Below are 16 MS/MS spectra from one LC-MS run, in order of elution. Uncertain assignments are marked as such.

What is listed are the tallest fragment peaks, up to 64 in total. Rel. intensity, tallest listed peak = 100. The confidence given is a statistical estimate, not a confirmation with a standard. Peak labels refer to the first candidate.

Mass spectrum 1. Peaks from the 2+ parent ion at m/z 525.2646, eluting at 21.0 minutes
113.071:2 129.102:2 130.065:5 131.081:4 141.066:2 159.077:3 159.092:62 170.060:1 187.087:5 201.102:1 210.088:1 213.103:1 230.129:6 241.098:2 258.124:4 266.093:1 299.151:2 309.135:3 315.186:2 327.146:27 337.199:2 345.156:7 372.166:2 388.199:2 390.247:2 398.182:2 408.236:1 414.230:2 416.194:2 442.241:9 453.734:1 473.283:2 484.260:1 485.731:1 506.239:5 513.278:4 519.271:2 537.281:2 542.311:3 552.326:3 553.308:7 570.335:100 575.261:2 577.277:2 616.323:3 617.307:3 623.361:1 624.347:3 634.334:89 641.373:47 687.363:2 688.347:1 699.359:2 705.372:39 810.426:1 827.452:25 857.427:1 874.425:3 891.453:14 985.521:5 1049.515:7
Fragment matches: 390.247: y3 +RSK, 537.281: y4 +M[Oxidation], 634.334: y5 +P, 705.372: y6 +A, 891.453: y7 +W, 159.077: b2 +GT, 345.156: b3 +W, 416.194: b4 +A, 129.102: y1-H2O, 473.283: y4-CH4SO, 519.271: y4-H2O, 570.335: y5-CH4SO, 616.323: y5-H2O, 617.307: y5-NH3, 641.373: y6-CH4SO, 687.363: y6-H2O, 688.347: y6-NH3, 827.452: y7-CH4SO, 874.425: y7-NH3, 141.066: b2-H2O, 327.146: b3-H2O, 398.182: b4-H2O, 131.081: a2, 388.199: a4, 1049.515: parent, 230.129: internal WA-CO, 258.124: internal WA, 159.092: imm W
First choice: GTWAPM[Oxidation]RSK
Estimated probability: 99%
Intensity explained: 84% | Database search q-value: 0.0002

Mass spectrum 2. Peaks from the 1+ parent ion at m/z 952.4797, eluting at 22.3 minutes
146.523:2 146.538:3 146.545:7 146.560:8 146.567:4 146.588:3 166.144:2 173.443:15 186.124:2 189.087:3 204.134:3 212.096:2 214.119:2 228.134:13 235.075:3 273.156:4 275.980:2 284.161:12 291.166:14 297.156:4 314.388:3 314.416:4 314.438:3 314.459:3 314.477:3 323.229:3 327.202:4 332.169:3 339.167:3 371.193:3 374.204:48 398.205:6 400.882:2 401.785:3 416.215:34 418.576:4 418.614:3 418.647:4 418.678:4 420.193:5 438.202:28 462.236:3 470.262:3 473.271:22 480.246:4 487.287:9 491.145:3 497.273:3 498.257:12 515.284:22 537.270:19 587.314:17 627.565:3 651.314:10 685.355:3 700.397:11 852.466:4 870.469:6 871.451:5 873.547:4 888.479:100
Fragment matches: 204.134: y2 +GK, 291.166: y3 +S, 438.202: y4 +M[Oxidation], 537.270: y5 +V, 651.314: y6 +N, 189.087: b2 +ST, 416.215: b4 +LN, 515.284: b5 +V, 186.124: y2-H2O, 273.156: y3-H2O, 374.204: y4-CH4SO, 420.193: y4-H2O, 473.271: y5-CH4SO, 587.314: y6-CH4SO, 700.397: y7-CH4SO, 398.205: b4-H2O, 497.273: b5-H2O, 498.257: b5-NH3, 685.355: b7-CH4SO, 487.287: a5, 888.479: parent-CH4SO, 327.202: internal LNV
First choice: STLNVM[Oxidation]SGK
Estimated probability: 99%
Intensity explained: 70% | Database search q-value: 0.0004

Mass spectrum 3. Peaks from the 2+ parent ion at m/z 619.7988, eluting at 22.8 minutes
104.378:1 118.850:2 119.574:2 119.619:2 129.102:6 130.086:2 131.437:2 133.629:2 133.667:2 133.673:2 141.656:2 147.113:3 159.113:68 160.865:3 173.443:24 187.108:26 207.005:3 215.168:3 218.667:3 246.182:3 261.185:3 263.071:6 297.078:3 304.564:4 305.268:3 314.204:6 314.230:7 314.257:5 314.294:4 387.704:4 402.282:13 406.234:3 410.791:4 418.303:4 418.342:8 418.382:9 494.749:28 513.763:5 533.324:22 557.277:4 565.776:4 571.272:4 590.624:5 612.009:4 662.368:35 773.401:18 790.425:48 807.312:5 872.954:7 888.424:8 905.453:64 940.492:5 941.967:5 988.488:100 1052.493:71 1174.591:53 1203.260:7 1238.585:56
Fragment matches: 147.113: y1 +K, 246.182: y2 +V, 402.282: y3 +R, 533.324: y4 +M, 662.368: y5 +E, 790.425: y6 +Q, 905.453: y7 +D, 1052.493: y8 +M[Oxidation], 187.108: b2 +SV, 129.102: y1-H2O, 130.086: y1-NH3, 773.401: y6-NH3, 888.424: y7-NH3, 988.488: y8-CH4SO, 159.113: a2, 1238.585: parent, 263.071: internal M[Oxidation]D
First choice: SVM[Oxidation]DQEMRVK
Estimated probability: 99%
Intensity explained: 68% | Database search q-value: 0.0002

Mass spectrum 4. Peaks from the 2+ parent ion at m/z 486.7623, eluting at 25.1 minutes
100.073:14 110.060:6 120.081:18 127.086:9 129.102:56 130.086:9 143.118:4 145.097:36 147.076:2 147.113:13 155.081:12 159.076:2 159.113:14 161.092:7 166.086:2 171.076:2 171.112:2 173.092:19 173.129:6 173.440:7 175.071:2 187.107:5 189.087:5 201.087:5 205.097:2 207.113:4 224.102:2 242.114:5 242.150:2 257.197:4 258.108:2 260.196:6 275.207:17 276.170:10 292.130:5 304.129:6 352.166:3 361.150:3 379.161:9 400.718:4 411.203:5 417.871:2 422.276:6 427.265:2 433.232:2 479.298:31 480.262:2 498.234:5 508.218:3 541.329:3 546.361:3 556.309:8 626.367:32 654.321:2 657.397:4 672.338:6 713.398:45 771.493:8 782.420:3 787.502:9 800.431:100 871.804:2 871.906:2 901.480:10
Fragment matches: 147.113: y1 +K, 275.207: y2 +K, 422.276: y3 +F, 479.298: y4 +G, 626.367: y5 +F, 713.398: y6 +S, 800.431: y7 +S, 400.718: y7++, 901.480: y8 +T, 173.092: b2 +AT, 129.102: y1-H2O, 130.086: y1-NH3, 257.197: y2-H2O, 782.420: y7-H2O, 155.081: b2-H2O, 242.114: b3-H2O, 145.097: a2, 147.076: internal SS-CO, 161.092: internal TS-CO, 171.076: internal TS-H2O, 175.071: internal SS, 189.087: internal TS, 205.097: internal FG, 276.170: internal FK, 292.130: internal SFG, 352.166: internal FGF, 379.161: internal SSFG, 480.262: internal FGFK, 120.081: imm F
First choice: ATSSFGFKK
Estimated probability: 99%
Intensity explained: 74% | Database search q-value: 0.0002

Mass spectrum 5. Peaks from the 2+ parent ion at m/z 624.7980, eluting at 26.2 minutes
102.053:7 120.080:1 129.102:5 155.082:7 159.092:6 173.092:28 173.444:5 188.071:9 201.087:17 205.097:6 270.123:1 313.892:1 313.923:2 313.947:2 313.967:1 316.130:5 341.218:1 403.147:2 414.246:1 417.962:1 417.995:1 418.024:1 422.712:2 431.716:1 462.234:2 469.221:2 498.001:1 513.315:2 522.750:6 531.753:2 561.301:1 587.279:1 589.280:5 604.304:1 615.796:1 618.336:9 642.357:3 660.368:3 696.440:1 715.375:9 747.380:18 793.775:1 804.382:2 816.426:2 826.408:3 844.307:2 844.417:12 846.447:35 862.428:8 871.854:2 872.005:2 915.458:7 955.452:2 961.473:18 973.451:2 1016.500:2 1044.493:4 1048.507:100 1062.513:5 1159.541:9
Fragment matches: 205.097: y1 +W, 462.234: y3 +KE, 618.336: y4 +R, 747.380: y5 +E, 846.447: y6 +V, 961.473: y7 +D, 1048.507: y8 +S, 589.280: y9++ +E, 201.087: b2 +AE, 403.147: b4 +SD, 915.458: b8, 1044.493: b9 +E, 522.750: b9++, 316.130: y2-H2O, 1159.541: y9-H2O, 173.092: a2, 1016.500: a9, 615.796: parent-H2O++, 414.246: internal ERK, 513.315: internal VERK, 159.092: imm W
First choice: AESDVERKEW
Estimated probability: 99%
Intensity explained: 71% | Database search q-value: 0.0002

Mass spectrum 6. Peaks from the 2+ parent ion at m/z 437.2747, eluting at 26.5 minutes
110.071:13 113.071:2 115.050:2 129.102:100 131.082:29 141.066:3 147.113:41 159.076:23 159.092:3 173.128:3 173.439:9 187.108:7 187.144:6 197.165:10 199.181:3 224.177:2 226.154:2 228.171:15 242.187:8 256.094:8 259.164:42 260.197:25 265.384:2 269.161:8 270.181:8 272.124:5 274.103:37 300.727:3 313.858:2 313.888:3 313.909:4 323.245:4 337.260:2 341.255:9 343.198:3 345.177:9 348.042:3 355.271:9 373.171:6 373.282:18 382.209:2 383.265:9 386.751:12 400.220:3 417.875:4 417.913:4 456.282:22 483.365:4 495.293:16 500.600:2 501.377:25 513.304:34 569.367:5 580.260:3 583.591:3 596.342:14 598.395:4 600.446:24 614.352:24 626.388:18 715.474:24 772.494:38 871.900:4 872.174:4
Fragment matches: 147.113: y1 +K, 260.197: y2 +L, 373.282: y3 +L, 501.377: y4 +K, 600.446: y5 +V, 300.727: y5++, 715.474: y6 +D, 772.494: y7 +G, 386.751: y7++, 159.076: b2 +TG, 274.103: b3 +D, 373.171: b4 +V, 614.352: b6 +KL, 129.102: y1-H2O, 242.187: y2-H2O, 355.271: y3-H2O, 483.365: y4-H2O, 141.066: b2-H2O, 256.094: b3-H2O, 596.342: b6-H2O, 131.082: a2, 345.177: a4, 228.171: internal VK, 272.124: internal GDV, 341.255: internal VKL, 343.198: internal DVK, 400.220: internal GDVK, 456.282: internal DVKL
First choice: TGDVKLLK
Estimated probability: 99%
Intensity explained: 68% | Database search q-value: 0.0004

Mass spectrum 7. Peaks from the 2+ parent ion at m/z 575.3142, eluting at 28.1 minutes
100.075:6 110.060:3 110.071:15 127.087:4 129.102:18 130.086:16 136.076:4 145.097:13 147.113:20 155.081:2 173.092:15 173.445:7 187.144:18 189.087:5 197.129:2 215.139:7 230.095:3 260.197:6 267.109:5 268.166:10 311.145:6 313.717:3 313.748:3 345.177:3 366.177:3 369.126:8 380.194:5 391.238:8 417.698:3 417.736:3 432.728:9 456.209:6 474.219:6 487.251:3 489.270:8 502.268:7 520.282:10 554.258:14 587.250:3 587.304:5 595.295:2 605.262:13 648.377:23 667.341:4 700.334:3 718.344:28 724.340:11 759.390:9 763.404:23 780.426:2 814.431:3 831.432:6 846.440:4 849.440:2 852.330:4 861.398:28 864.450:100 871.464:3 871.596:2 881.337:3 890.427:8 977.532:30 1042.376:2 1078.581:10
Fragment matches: 147.113: y1 +K, 260.197: y2 +L, 391.238: y3 +M, 520.282: y4 +E, 648.377: y5 +K, 763.404: y6 +D, 864.450: y7 +T, 432.728: y7++, 977.532: y8 +I, 489.270: y8++, 1078.581: y9 +T, 173.092: b2 +AT, 759.390: b7, 380.194: b7++, 890.427: b8 +M, 129.102: y1-H2O, 130.086: y1-NH3, 502.268: y4-H2O, 846.440: y7-H2O, 155.081: b2-H2O, 268.166: b3-H2O, 145.097: a2, 187.144: internal TI-CO, 197.129: internal TI-H2O, 215.139: internal TI, 345.177: internal TDK, 474.219: internal TDKE
First choice: ATITDKEMLK
Estimated probability: 99%
Intensity explained: 63% | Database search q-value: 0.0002

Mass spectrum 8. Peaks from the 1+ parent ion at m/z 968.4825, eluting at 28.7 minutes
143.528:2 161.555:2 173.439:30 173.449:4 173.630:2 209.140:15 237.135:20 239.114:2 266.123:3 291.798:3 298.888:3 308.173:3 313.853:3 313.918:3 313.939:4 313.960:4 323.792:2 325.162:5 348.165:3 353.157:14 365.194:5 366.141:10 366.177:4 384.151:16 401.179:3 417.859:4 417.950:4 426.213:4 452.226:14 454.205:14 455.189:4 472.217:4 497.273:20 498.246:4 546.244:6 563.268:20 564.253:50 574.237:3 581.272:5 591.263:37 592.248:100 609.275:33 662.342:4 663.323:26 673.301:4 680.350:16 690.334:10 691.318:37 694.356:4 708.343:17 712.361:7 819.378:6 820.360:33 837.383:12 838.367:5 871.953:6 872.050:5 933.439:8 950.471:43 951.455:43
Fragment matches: 497.273: y4, 712.361: y7 +SGA, 401.179: b4, 472.217: b5 +A, 609.275: b6 +H, 708.343: b7 +V, 837.383: b8 +E, 694.356: y7-H2O, 384.151: b4-NH3, 454.205: b5-H2O, 455.189: b5-NH3, 591.263: b6-H2O, 592.248: b6-NH3, 690.334: b7-H2O, 691.318: b7-NH3, 819.378: b8-H2O, 820.360: b8-NH3, 680.350: a7, 950.471: parent-H2O, 951.455: parent-NH3, 209.140: internal HV-CO, 237.135: internal HV, 266.123: internal GAH, 308.173: internal AHV, 348.165: internal HVE-H2O, 353.157: internal SGAH, 365.194: internal GAHV, 366.177: internal HVE
First choice: QQSGAHVEL
Estimated probability: 99%
Intensity explained: 68% | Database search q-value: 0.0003

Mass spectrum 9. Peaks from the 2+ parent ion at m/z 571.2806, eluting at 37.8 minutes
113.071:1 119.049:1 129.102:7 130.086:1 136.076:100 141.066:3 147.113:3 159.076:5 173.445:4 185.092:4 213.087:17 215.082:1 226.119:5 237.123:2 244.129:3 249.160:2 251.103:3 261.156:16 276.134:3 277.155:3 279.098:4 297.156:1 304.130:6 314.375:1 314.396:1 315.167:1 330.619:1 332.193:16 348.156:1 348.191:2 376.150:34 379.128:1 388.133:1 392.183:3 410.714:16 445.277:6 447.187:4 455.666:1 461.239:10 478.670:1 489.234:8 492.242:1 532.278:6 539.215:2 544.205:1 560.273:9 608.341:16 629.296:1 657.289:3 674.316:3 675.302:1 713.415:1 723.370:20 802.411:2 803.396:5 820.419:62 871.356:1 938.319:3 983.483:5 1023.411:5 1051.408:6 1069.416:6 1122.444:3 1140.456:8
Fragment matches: 147.113: y1 +K, 261.156: y2 +N, 332.193: y3 +A, 445.277: y4 +I, 608.341: y5 +Y, 723.370: y6 +D, 820.419: y7 +P, 410.714: y7++, 983.483: y8 +Y, 492.242: y8++, 159.076: b2 +GT, 129.102: y1-H2O, 130.086: y1-NH3, 244.129: y2-NH3, 315.167: y3-NH3, 802.411: y7-H2O, 803.396: y7-NH3, 141.066: b2-H2O, 304.130: b3-H2O, 185.092: internal PD-CO, 213.087: internal PD, 249.160: internal YI-CO, 251.103: internal DY-CO, 277.155: internal YI, 279.098: internal DY, 348.191: internal YIA, 376.150: internal YPD, 392.183: internal DYI, 489.234: internal PDYI, 539.215: internal YPDY, 560.273: internal PDYIA, 674.316: internal PDYIAN, 136.076: imm Y
First choice: GTYPDYIANK
Estimated probability: 99%
Intensity explained: 81% | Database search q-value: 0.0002

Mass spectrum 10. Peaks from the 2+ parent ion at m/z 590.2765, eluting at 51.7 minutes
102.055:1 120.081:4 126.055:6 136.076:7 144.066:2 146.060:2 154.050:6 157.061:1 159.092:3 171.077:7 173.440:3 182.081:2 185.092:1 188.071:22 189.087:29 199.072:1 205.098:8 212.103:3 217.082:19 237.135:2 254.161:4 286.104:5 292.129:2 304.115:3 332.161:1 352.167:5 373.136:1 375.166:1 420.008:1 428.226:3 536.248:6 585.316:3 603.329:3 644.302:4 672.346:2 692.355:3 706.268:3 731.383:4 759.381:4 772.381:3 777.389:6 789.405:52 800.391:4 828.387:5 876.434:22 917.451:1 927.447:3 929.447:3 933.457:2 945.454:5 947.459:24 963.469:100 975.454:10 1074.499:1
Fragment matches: 205.098: y1 +W, 352.167: y2 +F, 536.248: y4 +PS, 692.355: y5 +R, 789.405: y6 +P, 876.434: y7 +S, 963.469: y8 +S, 217.082: b2 +SE, 304.115: b3 +S, 644.302: b6 +SPR, 828.387: b8 +PS, 975.454: b9 +F, 772.381: y6-NH3, 945.454: y8-H2O, 1074.499: y9-H2O, 199.072: b2-H2O, 286.104: b3-H2O, 373.136: b4-H2O, 189.087: a2, 800.391: a8, 947.459: a9, 185.092: internal SP, 254.161: internal PR, 332.161: internal PSF, 428.226: internal SSPR, 585.316: internal PRPSF, 102.055: imm E, 120.081: imm F, 159.092: imm W
First choice: SESSPRPSFW
Estimated probability: 99%
Intensity explained: 77% | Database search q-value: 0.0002

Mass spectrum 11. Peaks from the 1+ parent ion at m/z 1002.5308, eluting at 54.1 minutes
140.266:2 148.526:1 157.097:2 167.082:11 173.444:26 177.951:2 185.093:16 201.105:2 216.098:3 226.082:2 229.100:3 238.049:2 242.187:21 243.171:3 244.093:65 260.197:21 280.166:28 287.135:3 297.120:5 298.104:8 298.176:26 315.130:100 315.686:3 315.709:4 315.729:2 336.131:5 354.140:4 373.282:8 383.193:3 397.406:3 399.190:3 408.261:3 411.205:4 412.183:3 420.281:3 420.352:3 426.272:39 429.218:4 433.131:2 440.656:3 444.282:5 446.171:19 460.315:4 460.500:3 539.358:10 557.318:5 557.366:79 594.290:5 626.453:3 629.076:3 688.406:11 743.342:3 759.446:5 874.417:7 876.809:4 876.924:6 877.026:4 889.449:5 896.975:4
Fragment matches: 260.197: y2 +KI, 373.282: y3 +L, 460.315: y4 +S, 557.366: y5 +P, 688.406: y6 +M, 759.446: y7 +A, 244.093: b2 +NE, 315.130: b3 +A, 446.171: b4 +M, 743.342: b7 +PSL, 242.187: y2-H2O, 539.358: y5-H2O, 216.098: a2, 287.135: a3, 157.097: internal PS-CO, 167.082: internal PS-H2O, 185.093: internal PS, 201.105: internal MP-CO, 229.100: internal MP, 280.166: internal PSL-H2O, 298.176: internal PSL, 426.272: internal PSLK, 429.218: internal MPSL
First choice: NEAMPSLKI
Estimated probability: 99%
Intensity explained: 76% | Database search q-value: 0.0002

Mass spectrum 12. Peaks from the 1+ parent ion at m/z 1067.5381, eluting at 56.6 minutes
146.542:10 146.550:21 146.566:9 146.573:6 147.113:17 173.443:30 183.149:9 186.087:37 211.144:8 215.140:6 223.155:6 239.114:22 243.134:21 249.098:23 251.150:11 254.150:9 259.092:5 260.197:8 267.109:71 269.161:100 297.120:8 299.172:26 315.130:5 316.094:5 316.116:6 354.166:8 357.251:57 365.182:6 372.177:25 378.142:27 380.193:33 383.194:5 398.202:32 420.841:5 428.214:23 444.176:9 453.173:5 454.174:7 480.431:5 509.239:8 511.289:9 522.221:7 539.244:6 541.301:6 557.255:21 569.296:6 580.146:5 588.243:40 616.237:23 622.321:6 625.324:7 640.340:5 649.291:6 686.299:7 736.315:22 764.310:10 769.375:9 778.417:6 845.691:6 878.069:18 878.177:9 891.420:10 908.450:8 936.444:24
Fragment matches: 269.161: y2 +HL, 398.202: y3 +E, 511.289: y4 +L, 640.340: y5 +E, 769.375: y6 +E, 186.087: b2 +GQ, 299.172: b3 +I, 428.214: b4 +E, 557.255: b5 +E, 936.444: b8 +LEH, 251.150: y2-H2O, 380.193: y3-H2O, 622.321: y5-H2O, 539.244: b5-H2O, 908.450: a8, 354.166: internal IEE-H2O, 372.177: internal IEE, 509.239: internal ELEH
First choice: GQIEELEHL
Estimated probability: 99%
Intensity explained: 39% | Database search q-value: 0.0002

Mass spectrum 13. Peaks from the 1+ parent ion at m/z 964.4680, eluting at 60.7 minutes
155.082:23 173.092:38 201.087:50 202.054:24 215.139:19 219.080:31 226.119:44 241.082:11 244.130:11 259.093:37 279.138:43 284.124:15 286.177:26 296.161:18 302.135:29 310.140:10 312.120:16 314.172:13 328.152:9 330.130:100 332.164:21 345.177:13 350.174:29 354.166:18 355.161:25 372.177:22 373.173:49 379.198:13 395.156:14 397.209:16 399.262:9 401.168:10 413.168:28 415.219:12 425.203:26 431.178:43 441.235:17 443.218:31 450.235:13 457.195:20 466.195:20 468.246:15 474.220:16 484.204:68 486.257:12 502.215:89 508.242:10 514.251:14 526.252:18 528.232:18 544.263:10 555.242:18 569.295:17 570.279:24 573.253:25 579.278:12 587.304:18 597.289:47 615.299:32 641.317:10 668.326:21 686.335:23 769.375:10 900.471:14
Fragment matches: 279.138: y2 +M[Oxidation]L, 350.174: y3 +A, 173.092: b2 +AT, 244.130: b3 +A, 373.173: b4 +E, 502.215: b5 +E, 615.299: b6 +I, 686.335: b7 +A, 215.139: y2-CH4SO, 286.177: y3-CH4SO, 332.164: y3-H2O, 399.262: y4-CH4SO, 355.161: b4-H2O, 484.204: b5-H2O, 597.289: b6-H2O, 668.326: b7-H2O, 769.375: b8-CH4SO, 345.177: a4, 474.220: a5, 587.304: a6, 900.471: parent-CH4SO, 284.124: internal TAE-H2O, 296.161: internal EIA-H2O, 302.135: internal TAE, 312.120: internal AEE-H2O, 314.172: internal EIA, 330.130: internal AEE, 354.166: internal EEI-H2O, 372.177: internal EEI, 431.178: internal TAEE, 443.218: internal AEEI
First choice: ATAEEIAM[Oxidation]L
Estimated probability: 99%
Intensity explained: 60% | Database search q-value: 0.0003

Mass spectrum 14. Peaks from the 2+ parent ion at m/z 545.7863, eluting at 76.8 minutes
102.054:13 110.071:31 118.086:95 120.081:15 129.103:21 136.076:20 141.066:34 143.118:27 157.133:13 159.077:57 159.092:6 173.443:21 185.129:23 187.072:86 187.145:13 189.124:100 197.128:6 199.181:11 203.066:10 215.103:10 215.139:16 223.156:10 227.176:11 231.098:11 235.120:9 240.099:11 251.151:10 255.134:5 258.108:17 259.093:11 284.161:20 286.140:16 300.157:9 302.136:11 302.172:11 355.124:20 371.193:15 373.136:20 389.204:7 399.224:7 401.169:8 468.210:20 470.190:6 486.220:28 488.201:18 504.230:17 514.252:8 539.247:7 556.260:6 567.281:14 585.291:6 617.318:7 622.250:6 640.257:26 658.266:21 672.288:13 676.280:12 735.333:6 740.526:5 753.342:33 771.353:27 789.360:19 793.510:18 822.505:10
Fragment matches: 118.086: y1 +V, 189.124: y2 +A, 187.072: b2 +GE, 286.140: b3 +V, 401.169: b4 +D, 488.201: b5 +S, 676.280: b7 +ST, 789.360: b8 +L, 470.190: b5-H2O, 658.266: b7-H2O, 771.353: b8-H2O, 159.077: a2, 284.161: internal STL-H2O, 302.136: internal VDS, 302.172: internal STL, 389.204: internal SSTL, 102.054: imm E
First choice: GEVDSSTLLAV
Estimated probability: 99%
Intensity explained: 44% | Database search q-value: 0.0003

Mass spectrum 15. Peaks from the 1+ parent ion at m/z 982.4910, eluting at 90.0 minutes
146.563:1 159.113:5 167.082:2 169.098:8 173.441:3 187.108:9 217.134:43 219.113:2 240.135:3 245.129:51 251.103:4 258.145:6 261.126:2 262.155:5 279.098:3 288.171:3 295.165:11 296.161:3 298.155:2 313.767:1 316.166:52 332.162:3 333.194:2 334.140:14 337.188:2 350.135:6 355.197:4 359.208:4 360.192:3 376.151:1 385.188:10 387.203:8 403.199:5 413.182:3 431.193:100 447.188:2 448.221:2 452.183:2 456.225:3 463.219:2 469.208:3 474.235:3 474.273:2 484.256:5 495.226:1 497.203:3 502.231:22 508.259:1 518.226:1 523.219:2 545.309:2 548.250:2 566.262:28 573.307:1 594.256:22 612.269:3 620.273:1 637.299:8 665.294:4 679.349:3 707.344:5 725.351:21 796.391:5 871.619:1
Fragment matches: 295.165: y2 +YL, 725.351: y6, 796.391: y7 +A, 187.108: b2 +SV, 258.145: b3 +A, 355.197: b4 +P, 573.307: b6 +FA, 463.219: y4-H2O, 707.344: y6-H2O, 337.188: b4-H2O, 484.256: b5-H2O, 159.113: a2, 545.309: a6
First choice: SVAPFADYL
Estimated probability: 90%
Intensity explained: 14% | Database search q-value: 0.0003

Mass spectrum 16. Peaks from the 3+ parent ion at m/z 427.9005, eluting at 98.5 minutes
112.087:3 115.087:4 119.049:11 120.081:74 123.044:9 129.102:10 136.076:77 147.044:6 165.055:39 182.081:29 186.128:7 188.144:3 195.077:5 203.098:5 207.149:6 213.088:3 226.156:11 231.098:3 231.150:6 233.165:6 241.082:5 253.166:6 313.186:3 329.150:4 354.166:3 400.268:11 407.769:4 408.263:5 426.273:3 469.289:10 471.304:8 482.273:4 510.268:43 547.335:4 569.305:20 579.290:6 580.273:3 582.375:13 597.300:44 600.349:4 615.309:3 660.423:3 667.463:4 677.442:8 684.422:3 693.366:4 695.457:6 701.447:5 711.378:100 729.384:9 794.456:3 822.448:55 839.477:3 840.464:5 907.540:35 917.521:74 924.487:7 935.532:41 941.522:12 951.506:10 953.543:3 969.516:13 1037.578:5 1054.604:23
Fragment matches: 597.300: y5, 969.516: y8 +ICR, 313.186: b3 +QAL, 426.273: b4 +I, 822.448: b7 +CRH, 935.532: b8 +L, 329.150: y3-H2O, 579.290: y5-H2O, 580.273: y5-NH3, 951.506: y8-H2O, 408.263: b4-H2O, 917.521: b8-H2O, 907.540: a8, 112.087: imm R-NH3
First choice: QALICRHLGRD
Estimated probability: 40%

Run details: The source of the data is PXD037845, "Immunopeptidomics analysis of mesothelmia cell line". Source species: Homo sapiens. The peptides went into the measurement without being digested by a protease. MS/MS acquired on Orbitrap Fusion.